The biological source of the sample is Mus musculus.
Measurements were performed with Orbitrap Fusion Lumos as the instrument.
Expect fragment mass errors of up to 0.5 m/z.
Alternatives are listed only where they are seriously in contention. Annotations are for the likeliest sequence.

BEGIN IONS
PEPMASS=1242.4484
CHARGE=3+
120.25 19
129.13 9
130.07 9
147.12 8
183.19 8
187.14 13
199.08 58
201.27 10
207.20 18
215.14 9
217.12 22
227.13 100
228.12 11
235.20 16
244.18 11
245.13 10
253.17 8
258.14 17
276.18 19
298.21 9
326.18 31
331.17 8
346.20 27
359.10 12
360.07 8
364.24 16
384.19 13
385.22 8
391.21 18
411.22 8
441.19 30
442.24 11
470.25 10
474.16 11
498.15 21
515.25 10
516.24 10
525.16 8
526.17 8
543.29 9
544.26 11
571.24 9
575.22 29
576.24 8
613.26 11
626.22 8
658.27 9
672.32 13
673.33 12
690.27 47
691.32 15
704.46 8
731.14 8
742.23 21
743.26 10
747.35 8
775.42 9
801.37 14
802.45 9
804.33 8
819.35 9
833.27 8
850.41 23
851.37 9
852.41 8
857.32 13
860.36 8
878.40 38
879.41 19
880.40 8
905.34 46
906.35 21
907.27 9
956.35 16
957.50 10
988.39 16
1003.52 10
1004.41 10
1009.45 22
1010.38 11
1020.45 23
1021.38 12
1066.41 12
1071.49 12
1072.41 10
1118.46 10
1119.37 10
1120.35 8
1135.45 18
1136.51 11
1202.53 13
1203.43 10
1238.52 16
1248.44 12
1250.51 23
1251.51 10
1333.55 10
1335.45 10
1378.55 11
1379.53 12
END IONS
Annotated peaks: y1 (147.12), y2 (276.18), y3 (391.21), y8 (1003.52), y9 (1118.46), b2 (235.20), b3 (364.24), b5 (626.22), b7 (878.40), b8 (1009.45), b9 (1066.41), b11 (1238.52), y1-H2O (129.13), y5-H3PO4 (575.22), y6-H3PO4 (690.27), y9-H3PO4 (1020.45), y10-H3PO4 (1135.45), y11-H3PO4 (1250.51), y13-H3PO4 (1378.55), y14-H3PO4++ (747.35), b2-H2O (217.12), b3-H2O (346.20), b7-H2O (860.36), a2 (207.20), a7 (850.41), b16++ or y8-H3PO4 (905.34), y5-H3PO4 13C (576.24), y6-H3PO4 13C (691.32), b7 13C (879.41), b8 13C (1010.38), y9-H3PO4 13C (1021.38), y10-H3PO4 13C (1136.51), y11-H3PO4 13C (1251.51), y13-H3PO4 13C (1379.53)
Possible sequences:
* FSEMMDHMGGDEDVDLPEVDGADDDSQDS[Phospho]DDEK (prob. 95%)
* FSEMMDHMGGDEDVDLPEVDGADDDS[Phospho]QDSDDEK (prob. 5%)
These differ only in where the modification sits.